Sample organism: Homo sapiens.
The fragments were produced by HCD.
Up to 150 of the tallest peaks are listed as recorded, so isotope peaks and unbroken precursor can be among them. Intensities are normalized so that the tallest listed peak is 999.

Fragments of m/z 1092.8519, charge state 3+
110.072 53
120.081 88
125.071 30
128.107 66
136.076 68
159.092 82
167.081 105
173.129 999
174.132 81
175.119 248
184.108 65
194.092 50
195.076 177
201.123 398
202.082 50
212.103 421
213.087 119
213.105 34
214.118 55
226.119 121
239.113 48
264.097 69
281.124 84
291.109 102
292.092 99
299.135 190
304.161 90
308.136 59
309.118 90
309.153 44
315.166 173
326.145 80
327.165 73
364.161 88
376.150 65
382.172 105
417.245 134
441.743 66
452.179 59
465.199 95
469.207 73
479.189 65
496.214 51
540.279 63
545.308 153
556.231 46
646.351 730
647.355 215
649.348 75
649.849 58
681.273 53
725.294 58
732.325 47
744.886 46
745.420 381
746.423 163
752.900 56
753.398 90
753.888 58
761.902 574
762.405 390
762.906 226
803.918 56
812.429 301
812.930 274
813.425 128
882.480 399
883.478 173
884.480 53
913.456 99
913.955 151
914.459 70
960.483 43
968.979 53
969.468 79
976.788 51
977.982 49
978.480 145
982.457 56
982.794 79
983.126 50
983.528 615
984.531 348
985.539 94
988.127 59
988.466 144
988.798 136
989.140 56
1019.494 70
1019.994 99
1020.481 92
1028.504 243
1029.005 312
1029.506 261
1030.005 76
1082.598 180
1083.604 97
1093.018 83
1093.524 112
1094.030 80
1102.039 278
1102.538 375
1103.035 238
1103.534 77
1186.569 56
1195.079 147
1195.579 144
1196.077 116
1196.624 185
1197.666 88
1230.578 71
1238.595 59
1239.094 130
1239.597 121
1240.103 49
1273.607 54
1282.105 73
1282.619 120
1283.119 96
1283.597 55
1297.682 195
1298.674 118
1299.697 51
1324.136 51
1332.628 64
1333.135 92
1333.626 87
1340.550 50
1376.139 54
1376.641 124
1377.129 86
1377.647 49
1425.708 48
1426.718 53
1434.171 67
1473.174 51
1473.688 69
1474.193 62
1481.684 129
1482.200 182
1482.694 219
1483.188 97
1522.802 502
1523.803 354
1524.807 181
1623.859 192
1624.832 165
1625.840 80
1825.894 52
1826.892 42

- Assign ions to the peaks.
  y1 175.119
y2 304.161
y3 417.245
y4 545.308
y5 646.351
y6 745.420
y7 882.480
y7++ 441.743
y8 983.528
y9 1082.598
y10 1196.624
y11 1297.682
y11++ 649.348
y13 1522.802
y13++ 761.902
y14 1623.859
y14++ 812.429
y16 1825.894
y16++ 913.456
y17++ 977.982
y18++ 1028.504
y19++ 1102.039
y20++ 1195.079
y21++ 1238.595
y22++ 1282.105
y23++ 1332.628
y24++ 1376.139
y26++ 1481.684
y26+++ 988.127
b2 201.123
b3 315.166
y13-H2O++ 752.900
y13-NH3++ 753.398
y14-NH3++ 803.918
y17-H2O++ 968.979
y17-NH3++ 969.468
y18-H2O++ 1019.494
y18-NH3++ 1019.994
y20-NH3++ 1186.569
y22-NH3++ 1273.607
y23-NH3++ 1324.136
y26-NH3++ 1473.174
a2 173.129
internal-NP-CO 184.108
internal-NS 202.082
internal-NP 212.103
internal-VN 214.118
internal-PQ 226.119
internal-TH 239.113
internal-PNS-H2O 281.124
internal-PNS 299.135
internal-TPQ-H2O 309.153
internal-NPN 326.145
internal-TPQ 327.165
internal-FTES 465.199
internal-PQTNV 540.279
imm. H 110.072
imm. F 120.081
imm. W 159.092
a2 isotope 174.132
internal-NP isotope 213.105
y5 isotope 647.355
y11++ isotope 649.849
y6 isotope 746.423
y13++ isotope 762.405
y13++ 2nd isotope 762.906
y14++ isotope 812.930
y14++ 2nd isotope 813.425
y7 isotope 883.478
y7 2nd isotope 884.480
y16++ isotope 913.955
y16++ 2nd isotope 914.459
y8 isotope 984.531
y8 2nd isotope 985.539
y26+++ isotope 988.466
y26+++ 2nd isotope 988.798
y26+++ 3rd isotope 989.140
y18++ isotope 1029.005
y18++ 2nd isotope 1029.506
y18++ 3rd isotope 1030.005
y9 isotope 1083.604
y19++ isotope 1102.538
y19++ 2nd isotope 1103.035
y19++ 3rd isotope 1103.534
y20++ isotope 1195.579
y20++ 2nd isotope 1196.077
y21++ isotope 1239.094
y21++ 2nd isotope 1239.597
y21++ 3rd isotope 1240.103
y11 isotope 1298.674
y23++ isotope 1333.135
y23++ 2nd isotope 1333.626
y24++ isotope 1376.641
y26-NH3++ isotope 1473.688
y26-NH3++ 2nd isotope 1474.193
y13 isotope 1523.803
y13 2nd isotope 1524.807
y16 isotope 1826.892

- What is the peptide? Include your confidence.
  TVNPNSTSSWFTESDTPQTNVTHVTQLER
Confidence: confident, 99%